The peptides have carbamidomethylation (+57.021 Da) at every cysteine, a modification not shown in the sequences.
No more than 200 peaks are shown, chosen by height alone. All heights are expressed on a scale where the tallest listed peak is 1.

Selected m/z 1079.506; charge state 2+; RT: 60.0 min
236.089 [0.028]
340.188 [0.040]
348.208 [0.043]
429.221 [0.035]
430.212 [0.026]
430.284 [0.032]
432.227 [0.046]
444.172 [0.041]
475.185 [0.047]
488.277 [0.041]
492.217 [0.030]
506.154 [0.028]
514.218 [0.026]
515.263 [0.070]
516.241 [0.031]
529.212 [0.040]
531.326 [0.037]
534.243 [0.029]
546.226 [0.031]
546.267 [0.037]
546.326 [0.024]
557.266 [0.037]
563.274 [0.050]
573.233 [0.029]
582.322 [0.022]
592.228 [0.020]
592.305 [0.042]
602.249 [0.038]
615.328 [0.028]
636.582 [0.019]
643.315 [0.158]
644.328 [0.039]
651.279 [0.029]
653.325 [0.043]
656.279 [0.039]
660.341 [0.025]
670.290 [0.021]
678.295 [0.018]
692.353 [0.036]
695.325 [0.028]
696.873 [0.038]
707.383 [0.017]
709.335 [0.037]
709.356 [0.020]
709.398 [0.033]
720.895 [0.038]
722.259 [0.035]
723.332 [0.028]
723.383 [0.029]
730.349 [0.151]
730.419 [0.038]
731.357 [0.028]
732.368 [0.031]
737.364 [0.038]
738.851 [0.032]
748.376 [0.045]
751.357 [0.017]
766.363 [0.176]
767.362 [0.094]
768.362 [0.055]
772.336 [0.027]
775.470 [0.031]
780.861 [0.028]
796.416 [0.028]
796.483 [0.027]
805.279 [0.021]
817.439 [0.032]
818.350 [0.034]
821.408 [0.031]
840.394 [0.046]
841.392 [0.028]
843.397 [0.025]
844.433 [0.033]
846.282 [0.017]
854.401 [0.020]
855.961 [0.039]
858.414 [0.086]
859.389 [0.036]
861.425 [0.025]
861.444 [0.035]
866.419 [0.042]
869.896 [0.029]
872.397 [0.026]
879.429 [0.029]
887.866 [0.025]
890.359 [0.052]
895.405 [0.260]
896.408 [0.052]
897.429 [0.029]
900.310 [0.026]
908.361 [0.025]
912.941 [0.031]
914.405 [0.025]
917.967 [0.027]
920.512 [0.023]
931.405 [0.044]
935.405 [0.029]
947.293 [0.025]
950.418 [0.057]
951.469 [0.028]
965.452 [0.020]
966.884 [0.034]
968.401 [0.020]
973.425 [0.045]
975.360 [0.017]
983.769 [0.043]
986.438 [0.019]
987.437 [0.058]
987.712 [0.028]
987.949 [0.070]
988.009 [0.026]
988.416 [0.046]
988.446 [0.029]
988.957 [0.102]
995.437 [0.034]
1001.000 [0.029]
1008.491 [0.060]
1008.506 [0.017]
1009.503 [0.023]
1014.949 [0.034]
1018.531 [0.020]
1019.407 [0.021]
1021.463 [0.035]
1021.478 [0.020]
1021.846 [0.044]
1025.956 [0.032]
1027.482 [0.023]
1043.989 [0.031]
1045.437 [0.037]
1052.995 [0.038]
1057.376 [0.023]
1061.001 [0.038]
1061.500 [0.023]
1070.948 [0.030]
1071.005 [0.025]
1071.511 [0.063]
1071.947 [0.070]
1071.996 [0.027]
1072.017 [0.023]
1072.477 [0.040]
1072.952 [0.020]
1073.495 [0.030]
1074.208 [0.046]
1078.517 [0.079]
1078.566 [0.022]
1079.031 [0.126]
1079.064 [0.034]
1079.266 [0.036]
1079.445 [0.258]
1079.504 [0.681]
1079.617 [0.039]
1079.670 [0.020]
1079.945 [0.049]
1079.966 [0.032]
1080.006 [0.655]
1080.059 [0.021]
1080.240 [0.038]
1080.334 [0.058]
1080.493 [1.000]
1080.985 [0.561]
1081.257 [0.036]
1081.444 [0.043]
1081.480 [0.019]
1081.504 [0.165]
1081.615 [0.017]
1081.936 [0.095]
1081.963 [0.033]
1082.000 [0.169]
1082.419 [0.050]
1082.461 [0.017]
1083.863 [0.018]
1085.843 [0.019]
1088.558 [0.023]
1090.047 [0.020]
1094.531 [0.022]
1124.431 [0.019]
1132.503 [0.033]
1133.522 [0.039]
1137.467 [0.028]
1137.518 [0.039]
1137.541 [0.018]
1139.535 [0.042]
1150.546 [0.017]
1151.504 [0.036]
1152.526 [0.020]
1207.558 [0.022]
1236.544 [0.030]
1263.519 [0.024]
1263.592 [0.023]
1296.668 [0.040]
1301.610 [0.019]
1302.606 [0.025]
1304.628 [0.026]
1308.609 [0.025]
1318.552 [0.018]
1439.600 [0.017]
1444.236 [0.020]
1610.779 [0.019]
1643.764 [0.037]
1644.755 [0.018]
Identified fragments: 432.227 -> y3+; 515.263 -> b5+; 546.267 -> y4+; 615.328 -> a6+; 643.315 -> b6+; 709.335 -> y5+; 730.349 -> b7+; 731.357 -> b7+ isotope; 766.363 -> y6+; 767.362 -> y6+ isotope; 768.362 -> y6+ 2nd isotope; 840.394 -> b8-H2O+; 841.392 -> b8-H2O+ isotope; 858.414 -> b8+; 869.896 -> y14-H2O++; 895.405 -> y7+; 896.408 -> y7+ isotope; 987.437 -> y16++; 1008.491 -> y8+; 1009.503 -> y8+ isotope; 1021.463 -> b9+; 1043.989 -> y17++; 1071.005 -> p-NH3++; 1079.504 -> p++; 1132.503 -> b10-H2O+; 1137.518 -> y9+; 1263.592 -> b11+; 1643.764 -> y13+; 1644.755 -> y13+ isotope
Candidate: AICGLQSQYEIEGYNAWR
Match probability: 0.99
Modifications: only the fixed ones | Chemical formula: C95H140N26O30S | Monoisotopic mass: 2156.9949 Da | Intensity explained: 23% | Bonds covered: 13 of 17 | Species: Homo sapiens | Neutral mass: 2156.997 Da | Order not shown by the fragments: C3-L5, A16-R18

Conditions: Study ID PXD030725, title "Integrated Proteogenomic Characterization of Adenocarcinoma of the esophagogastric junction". The sample was obtained from Homo sapiens. Protein digestion was performed with trypsin. The peptides were measured on autoflex.